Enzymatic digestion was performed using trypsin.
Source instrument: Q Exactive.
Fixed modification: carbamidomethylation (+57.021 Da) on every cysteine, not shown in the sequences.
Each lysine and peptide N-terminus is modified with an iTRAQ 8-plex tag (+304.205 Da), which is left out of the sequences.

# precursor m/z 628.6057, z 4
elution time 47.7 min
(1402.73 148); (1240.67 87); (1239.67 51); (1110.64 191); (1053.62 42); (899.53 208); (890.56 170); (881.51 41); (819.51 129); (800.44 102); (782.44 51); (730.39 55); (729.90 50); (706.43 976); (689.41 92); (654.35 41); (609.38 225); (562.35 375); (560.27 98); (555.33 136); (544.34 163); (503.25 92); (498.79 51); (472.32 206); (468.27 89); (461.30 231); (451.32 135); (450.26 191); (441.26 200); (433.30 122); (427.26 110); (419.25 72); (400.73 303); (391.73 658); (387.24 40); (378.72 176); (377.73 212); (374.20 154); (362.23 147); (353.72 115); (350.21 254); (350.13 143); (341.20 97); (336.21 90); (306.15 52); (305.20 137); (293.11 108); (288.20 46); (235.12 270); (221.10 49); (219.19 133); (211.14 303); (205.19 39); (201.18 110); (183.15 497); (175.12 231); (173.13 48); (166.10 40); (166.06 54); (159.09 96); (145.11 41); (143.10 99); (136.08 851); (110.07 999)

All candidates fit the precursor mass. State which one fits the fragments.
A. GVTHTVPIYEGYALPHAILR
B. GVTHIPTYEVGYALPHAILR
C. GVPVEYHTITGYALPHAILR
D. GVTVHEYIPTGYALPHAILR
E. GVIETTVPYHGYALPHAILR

Candidate A, GVTHTVPIYEGYALPHAILR. The counts of b and y ions that match are 24 for A, 16 for B, 14 for C, 15 for D and 14 for E.

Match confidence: 99%
What each peak is:
m/z 110.07: imm. H
m/z 136.08: imm. Y
m/z 175.12: y1
m/z 183.15: int(PI-CO)
m/z 211.14: int(PI)
m/z 235.12: int(PH)
m/z 288.20: y2
m/z 293.11: int(YE)
m/z 305.20: y5(2+)
m/z 306.15: int(PHA)
m/z 341.20: b4-H2O(2+)
m/z 350.13: int(YEG)
m/z 350.21: b4(2+)
m/z 353.72: y6(2+)
m/z 362.23: b1
m/z 374.20: int(PIY)
m/z 391.73: b5-H2O(2+)
m/z 400.73: b5(2+)
m/z 433.30: a2
m/z 441.26: b6-H2O(2+)
m/z 450.26: b6(2+)
m/z 461.30: b2
m/z 472.32: y4
m/z 498.79: b7(2+)
m/z 503.25: int(PIYE)
m/z 544.34: b3-H2O
m/z 555.33: b8(2+)
m/z 560.27: int(PIYEG)
m/z 562.35: b3
m/z 609.38: y5
m/z 689.41: y6-NH3
m/z 706.43: y6
m/z 729.90: b11(2+)
m/z 730.39: b11(2+)+i
m/z 782.44: b5-H2O
m/z 800.44: b5
m/z 819.51: y7
m/z 881.51: b6-H2O
m/z 890.56: y8
m/z 899.53: b6
m/z 1053.62: y9
m/z 1110.64: y10
m/z 1239.67: y11
m/z 1402.73: y12